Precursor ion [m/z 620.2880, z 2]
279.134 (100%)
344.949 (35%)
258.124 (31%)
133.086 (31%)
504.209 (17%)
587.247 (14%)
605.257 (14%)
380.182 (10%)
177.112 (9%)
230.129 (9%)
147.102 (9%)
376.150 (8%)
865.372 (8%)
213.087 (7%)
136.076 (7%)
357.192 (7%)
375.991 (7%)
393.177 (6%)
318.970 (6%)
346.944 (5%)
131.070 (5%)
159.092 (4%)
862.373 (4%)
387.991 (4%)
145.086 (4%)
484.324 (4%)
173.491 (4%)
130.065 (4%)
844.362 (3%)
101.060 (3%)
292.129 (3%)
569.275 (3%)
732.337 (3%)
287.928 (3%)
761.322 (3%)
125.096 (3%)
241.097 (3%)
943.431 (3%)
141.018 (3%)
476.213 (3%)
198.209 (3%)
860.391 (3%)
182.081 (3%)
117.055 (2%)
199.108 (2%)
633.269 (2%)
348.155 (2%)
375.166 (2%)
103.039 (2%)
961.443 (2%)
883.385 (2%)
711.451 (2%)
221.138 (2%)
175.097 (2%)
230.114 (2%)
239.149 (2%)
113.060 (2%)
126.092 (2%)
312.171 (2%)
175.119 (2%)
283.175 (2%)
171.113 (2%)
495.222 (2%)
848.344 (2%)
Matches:
#1 WAVPDYQTPY, 99%
Molecular formula: C60H78N12O17
Monoisotopic mass: 1238.5608 Da
Intensity explained: 56%
Bond coverage: 7 of 9
Observed mass: 1238.561 Da
Stretches of unproven order: W1-A2, P4-D5
Labelled peaks: y1 (182.081), y2 (279.134), y3 (380.182), y7 (883.385), b2 (258.124), b3 (357.192), b5 (569.275), b6 (732.337), b7 (860.391), b8 (961.443), y7-H2O (865.372), b8-H2O (943.431), a2 (230.129), int. AV (171.113), int. TP (199.108), int. PD (213.087), int. QT (230.114), int. YQ (292.129), int. YQT-H2O (375.166), int. PDY (376.150), int. YQT (393.177), int. PDYQ (504.209), int. PDYQT (605.257), Y immonium (136.076), W immonium (159.092)

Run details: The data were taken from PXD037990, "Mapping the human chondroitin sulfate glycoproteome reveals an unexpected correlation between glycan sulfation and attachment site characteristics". Conditions of this sample: organism: Homo sapiens; material: urine; clinical group: healthy; extract: strong anion exchange enriched chondroitin sulfate glycopeptides. The digestion used trypsin. Peptides were fragmented with HCD and the spectra were recorded on Orbitrap Fusion.